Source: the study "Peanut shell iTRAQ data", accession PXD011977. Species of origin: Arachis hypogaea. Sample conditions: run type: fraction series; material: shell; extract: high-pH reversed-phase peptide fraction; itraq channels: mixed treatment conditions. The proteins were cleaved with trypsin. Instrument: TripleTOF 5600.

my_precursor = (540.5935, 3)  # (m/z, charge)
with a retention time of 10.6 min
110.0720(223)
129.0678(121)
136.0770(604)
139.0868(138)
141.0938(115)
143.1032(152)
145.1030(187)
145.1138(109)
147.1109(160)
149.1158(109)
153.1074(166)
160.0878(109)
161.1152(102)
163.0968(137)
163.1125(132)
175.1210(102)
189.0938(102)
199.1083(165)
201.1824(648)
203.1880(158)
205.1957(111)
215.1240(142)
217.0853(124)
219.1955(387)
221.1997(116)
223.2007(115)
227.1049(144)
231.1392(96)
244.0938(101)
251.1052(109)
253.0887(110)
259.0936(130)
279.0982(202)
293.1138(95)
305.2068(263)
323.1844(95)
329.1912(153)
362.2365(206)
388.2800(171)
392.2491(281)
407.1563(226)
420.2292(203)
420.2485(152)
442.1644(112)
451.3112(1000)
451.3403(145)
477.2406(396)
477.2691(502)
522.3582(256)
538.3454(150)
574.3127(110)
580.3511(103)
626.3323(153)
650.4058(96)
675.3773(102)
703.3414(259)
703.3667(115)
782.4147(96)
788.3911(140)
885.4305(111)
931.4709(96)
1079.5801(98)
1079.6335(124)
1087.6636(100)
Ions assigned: 451.31 (y1 +K(+304.21)), 522.36 (y2 +A), 650.41 (y4 +GA), 279.10 (b2 +YD), 442.16 (b3 +Y), 251.11 (a2), 244.09 (int(DAG)), 407.16 (int(YEN)), 136.08 (Imm-Y)
ID: YDYENVDAGAAK(+304.21)
Match probability: 65%
Also possible: other, 35%